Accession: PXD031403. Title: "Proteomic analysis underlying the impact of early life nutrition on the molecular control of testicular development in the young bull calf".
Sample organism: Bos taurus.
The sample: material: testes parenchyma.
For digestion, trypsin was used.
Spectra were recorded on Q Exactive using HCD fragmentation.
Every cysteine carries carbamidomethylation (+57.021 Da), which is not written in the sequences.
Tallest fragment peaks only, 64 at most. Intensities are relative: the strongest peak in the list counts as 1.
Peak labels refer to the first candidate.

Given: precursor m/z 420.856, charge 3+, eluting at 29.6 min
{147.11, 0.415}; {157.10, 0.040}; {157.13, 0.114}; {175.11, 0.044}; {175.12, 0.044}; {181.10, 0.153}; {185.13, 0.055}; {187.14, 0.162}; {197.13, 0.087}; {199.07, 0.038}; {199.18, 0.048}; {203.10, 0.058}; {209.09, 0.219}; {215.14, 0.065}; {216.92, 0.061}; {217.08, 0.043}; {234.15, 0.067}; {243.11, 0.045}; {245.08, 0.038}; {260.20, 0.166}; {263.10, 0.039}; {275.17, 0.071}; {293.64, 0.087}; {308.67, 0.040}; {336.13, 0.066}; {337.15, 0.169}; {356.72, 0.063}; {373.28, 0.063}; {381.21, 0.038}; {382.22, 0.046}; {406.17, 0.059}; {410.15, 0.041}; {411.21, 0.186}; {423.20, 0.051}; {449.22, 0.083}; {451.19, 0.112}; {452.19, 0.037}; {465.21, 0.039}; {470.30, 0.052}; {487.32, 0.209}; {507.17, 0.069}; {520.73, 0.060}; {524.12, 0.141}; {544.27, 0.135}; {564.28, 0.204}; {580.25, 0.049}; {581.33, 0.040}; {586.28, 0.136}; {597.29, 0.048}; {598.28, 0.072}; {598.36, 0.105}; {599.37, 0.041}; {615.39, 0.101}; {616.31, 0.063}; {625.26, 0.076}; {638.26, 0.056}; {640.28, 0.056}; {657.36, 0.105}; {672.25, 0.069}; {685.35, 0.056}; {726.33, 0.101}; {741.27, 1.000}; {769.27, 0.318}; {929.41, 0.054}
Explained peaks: nothing assigned
Call: no peptide assigned